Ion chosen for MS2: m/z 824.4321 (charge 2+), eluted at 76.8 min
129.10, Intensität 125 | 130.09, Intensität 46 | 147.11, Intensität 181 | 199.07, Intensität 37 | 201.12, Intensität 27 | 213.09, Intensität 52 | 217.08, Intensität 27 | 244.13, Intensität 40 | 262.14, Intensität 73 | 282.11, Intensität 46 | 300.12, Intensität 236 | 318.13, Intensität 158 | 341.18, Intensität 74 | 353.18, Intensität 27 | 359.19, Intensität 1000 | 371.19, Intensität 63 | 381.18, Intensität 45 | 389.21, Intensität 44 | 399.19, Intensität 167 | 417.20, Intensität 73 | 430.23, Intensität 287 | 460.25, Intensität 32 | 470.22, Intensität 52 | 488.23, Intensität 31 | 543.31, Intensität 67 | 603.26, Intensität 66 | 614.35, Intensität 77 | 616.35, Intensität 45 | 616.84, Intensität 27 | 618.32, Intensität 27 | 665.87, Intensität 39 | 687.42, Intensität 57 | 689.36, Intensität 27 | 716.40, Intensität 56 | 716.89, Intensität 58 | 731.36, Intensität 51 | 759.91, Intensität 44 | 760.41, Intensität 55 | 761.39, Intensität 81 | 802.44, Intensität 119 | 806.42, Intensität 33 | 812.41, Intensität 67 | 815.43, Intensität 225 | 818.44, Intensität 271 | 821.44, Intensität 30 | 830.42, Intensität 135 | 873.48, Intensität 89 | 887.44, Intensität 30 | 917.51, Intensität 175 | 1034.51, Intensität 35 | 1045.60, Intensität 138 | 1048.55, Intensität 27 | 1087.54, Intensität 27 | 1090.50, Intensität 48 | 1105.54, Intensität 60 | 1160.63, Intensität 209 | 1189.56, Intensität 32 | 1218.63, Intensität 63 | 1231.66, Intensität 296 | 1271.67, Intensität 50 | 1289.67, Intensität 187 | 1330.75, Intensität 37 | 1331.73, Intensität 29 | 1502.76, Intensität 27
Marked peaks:
129.10 → y1-H2O+
130.09 → y1-NH3+
147.11 → y1+
199.07 → b2-H2O+
201.12 → int(TV)
213.09 → int(PD)
217.08 → b2+
244.13 → y2-H2O+
262.14 → y2+
300.12 → b3-H2O+
318.13 → b3+
341.18 → y3-H2O+
359.19 → y3+
399.19 → b4-H2O+
417.20 → b4+
430.23 → y4+
470.22 → b5-H2O+
543.31 → y5+
603.26 → b6+
614.35 → y6+
665.87 → y13++
716.40 → y14++
716.89 → y14++ M+1
759.91 → y15++
760.41 → y15++ M+1
812.41 → b8-H2O+
815.43 → precursor-H2O++
818.44 → y8+
830.42 → b8+
887.44 → b9+
917.51 → y9+
1034.51 → b10+
1045.60 → y10+
1087.54 → b11-H2O+
1105.54 → b11+
1160.63 → y11+
1218.63 → b12+
1231.66 → y12+
1289.67 → b13+
Leading candidate: ESTVADKVGFALAPDK (confident)
Elemental formula: C73H118N18O25 | Theoretical neutral mass: 1646.8516 Da | Matched intensity: 82% | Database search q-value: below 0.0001 | Precursor neutral mass: 1646.850 Da | Stretches of unproven order: none

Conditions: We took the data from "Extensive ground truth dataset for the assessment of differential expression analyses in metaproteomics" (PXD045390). Digestion enzyme: trypsin. Instrument and fragmentation method: Orbitrap Exploris 480, HCD.